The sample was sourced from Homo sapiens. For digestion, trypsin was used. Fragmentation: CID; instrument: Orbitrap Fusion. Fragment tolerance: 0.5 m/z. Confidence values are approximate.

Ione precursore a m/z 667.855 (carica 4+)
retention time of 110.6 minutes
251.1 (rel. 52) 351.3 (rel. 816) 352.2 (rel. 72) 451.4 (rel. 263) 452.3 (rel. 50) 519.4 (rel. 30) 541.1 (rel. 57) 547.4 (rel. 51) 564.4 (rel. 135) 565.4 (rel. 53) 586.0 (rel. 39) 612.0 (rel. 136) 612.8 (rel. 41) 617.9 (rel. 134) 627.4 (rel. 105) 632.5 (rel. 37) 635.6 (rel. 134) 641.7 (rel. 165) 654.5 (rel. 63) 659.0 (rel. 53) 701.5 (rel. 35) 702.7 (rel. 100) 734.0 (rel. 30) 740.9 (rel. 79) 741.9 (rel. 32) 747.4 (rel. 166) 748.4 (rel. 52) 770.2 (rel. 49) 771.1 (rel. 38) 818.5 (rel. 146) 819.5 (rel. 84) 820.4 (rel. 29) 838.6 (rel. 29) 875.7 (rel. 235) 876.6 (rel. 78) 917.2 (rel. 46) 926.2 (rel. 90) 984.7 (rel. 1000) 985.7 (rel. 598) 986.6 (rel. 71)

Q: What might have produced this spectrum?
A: {"[TMTpro]-VDIDAPDVDVHGPDW[Dioxidation]HLK[TMTpro]": 0.85}

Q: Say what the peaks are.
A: 351.3 y3^2+; 451.4 y1; 452.3 y1 isotope; 519.4 b2; 564.4 y2; 565.4 y2 isotope; 617.9 y13^3+; 632.5 b3; 641.7 y14^3+; 701.5 y3; 702.7 b16^3+; 740.9 b11^2+; 747.4 b4; 748.4 b4 isotope; 818.5 b5; 819.5 b5 isotope; 875.7 b14^2+; 926.2 y13^2+; 984.7 b15^2+